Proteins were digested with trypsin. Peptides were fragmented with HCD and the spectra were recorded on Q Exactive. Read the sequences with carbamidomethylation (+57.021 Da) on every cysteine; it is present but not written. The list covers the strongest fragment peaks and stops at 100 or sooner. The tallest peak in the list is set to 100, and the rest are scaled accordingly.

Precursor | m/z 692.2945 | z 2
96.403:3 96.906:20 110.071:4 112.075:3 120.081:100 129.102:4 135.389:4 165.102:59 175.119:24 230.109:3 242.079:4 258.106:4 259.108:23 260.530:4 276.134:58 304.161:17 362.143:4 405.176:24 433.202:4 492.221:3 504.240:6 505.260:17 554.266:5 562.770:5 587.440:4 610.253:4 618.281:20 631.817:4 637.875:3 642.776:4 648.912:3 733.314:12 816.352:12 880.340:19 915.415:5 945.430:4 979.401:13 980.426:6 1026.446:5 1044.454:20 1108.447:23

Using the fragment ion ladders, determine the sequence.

A neutral mass of 1382.574 Da follows from the precursor at m/z 692.2945 with charge 2+.

Reading from the C-terminal end, the y series starts at water plus a proton (19.018):
y1 175.119: +156.101 = R
y2 304.161: +129.042 = E
y3 433.202: +129.041 = E
y5 618.281: +185.079 = possibly A + N, or G + Q
y6 733.314: +115.033 = D
y8 979.401: +246.087 = possibly D + M, or M(+15.99) + V
y9 1108.447: +129.046 = E
Remaining mass between the last y ion and MH+: 275.13 = possibly F + Q, or K + M(+15.99)

b ladder from the N-terminus, baseline proton = 1.007:
b2 276.134: +275.127 = possibly F + Q, or K + M(+15.99)
b3 405.176: +129.042 = E
b4 504.240: +99.064 = V
b 880.340: +376.100 = residues left unassigned

The complement of y 733.314 lies 147.03 from b 504.240: M(+15.99)
The complement of y 618.281 lies 114.03 from b 880.340: N
The complement of y 433.202 lies 71.05 from b 880.340: A

Result: {275.127}EVM(+15.99)DNAEER, incomplete where a mass is shown.

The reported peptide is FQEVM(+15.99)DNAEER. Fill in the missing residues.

FQ weighs 275.127, for the gap of 275.127.
Its calculated mass is 1382.577 Da, and the precursor gives 1382.574.

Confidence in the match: very strong, 99%
Peaks accounted for: Imm-F at 120.08; b2 at 276.13; b3 at 405.18; y1 at 175.12; b2-NH3 at 259.11; y9 at 1108.45; y5 at 618.28; y9-CH4SO at 1044.45; b7 at 880.34; y2 at 304.16; y8 at 979.40; b7-CH4SO at 816.35; y6 at 733.31; b4 at 504.24; y8-CH4SO at 915.42; y10-NH3^2 at 610.25; int(QE) at 258.11; y3 at 433.20